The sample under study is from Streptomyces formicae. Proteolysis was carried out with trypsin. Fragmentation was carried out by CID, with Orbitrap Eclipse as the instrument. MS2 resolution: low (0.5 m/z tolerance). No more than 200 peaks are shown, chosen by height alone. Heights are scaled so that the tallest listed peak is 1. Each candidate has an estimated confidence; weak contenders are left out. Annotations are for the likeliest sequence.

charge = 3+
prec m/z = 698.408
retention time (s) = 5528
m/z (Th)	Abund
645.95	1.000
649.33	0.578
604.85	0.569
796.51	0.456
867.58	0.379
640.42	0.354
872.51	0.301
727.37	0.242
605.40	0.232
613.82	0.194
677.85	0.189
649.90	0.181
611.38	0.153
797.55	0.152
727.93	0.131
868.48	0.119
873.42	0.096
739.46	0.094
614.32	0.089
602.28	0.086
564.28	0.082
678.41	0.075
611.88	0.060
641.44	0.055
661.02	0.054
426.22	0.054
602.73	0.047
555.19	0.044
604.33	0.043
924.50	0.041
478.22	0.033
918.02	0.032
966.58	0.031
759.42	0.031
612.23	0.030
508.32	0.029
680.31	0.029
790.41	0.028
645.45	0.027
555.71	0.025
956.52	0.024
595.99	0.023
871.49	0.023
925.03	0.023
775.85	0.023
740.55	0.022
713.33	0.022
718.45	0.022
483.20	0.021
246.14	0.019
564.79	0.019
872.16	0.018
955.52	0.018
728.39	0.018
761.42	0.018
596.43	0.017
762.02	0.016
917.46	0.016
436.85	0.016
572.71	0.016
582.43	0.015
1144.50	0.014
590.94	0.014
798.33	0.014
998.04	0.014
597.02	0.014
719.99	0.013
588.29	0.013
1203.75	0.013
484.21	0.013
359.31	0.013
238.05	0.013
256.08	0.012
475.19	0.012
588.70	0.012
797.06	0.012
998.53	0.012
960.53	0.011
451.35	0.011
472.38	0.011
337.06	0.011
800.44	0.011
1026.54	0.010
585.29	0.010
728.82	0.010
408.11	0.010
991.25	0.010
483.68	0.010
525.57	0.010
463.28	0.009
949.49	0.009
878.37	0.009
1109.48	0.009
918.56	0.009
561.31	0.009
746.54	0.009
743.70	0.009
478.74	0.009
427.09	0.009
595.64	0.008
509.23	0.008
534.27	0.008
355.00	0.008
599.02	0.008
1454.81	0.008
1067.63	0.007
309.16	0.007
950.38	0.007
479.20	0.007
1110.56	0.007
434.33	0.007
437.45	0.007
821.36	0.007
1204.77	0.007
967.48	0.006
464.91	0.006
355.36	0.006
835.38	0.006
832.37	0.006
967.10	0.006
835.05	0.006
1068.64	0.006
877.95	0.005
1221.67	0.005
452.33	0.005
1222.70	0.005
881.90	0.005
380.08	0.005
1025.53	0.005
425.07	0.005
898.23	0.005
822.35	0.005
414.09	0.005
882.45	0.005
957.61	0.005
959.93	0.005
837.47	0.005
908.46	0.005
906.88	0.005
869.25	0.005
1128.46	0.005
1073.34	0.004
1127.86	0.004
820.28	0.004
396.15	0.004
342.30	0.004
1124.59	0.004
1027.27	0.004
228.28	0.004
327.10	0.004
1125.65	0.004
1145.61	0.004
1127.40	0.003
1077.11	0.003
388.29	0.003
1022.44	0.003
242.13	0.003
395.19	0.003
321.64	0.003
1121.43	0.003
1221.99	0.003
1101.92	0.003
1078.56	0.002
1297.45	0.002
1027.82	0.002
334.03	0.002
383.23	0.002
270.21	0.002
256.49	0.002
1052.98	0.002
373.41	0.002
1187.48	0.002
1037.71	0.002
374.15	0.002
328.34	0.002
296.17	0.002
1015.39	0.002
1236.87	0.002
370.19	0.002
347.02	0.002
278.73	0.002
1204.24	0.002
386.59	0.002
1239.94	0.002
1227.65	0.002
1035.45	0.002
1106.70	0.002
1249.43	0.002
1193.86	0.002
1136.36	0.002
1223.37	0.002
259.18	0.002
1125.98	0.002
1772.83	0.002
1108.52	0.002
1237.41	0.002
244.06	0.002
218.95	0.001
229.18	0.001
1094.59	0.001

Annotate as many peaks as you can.
y6	640.42
y7	739.46
y8	796.51
y9	867.58
y10	966.58
y13²⁺	611.38
b4	759.42
b5	872.51
b8²⁺	564.28
b9²⁺	613.82
b10²⁺	649.33
b11²⁺	677.85
b12²⁺	727.37
b13²⁺	775.85
b16²⁺	924.50
y13-H2O²⁺	602.28
b9-H2O²⁺	604.85
b12-H2O²⁺	718.45
y6 M+1	641.44
y7 M+1	740.55
y9 M+1	868.48
b5 M+1	873.42

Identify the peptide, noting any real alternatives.
- (tmtpro)-YYAGLPGTVAGVPALIAR, probability 0.99

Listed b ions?
b4, b5, b8, b9, b10, b11, b12, b13 and b16.

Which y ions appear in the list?
y6, y7, y8, y9, y10 and y13.